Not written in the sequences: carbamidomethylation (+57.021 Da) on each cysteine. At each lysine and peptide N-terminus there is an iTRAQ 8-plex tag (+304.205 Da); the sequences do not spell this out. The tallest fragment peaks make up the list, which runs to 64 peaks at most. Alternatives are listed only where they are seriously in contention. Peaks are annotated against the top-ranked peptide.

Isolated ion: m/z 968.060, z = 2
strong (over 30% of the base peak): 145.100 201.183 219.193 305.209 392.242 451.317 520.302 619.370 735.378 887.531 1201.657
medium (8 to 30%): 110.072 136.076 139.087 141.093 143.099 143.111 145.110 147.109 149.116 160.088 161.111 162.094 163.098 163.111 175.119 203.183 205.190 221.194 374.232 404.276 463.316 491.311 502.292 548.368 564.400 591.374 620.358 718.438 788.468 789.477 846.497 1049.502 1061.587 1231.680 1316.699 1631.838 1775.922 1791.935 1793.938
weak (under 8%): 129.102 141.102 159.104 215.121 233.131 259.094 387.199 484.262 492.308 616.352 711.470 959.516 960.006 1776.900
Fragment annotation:
451.317 → y1
564.400 → y2
711.470 → y3
392.242 → b1
520.302 → b2
619.370 → b3
718.438 → b4
789.477 → b5
846.497 → b6
1061.587 → b8
502.292 → b2-H2O
492.308 → a2
591.374 → a3
136.076 → Y immonium
305.209 → cleaved tag
Peptide call: SQVVAGTNYFIK
Estimated confidence: 0.99
PTMs: only the fixed ones
Theoretical neutral mass: 1934.1087 Da
Residues the ladder does not order: T7-N8

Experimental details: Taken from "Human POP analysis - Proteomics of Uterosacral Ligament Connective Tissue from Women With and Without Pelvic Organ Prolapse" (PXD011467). Source organism: Homo sapiens. Sample conditions: material: uterosacral ligament connective tissue. The protease used was trypsin. The mass spectrometer was Q Exactive.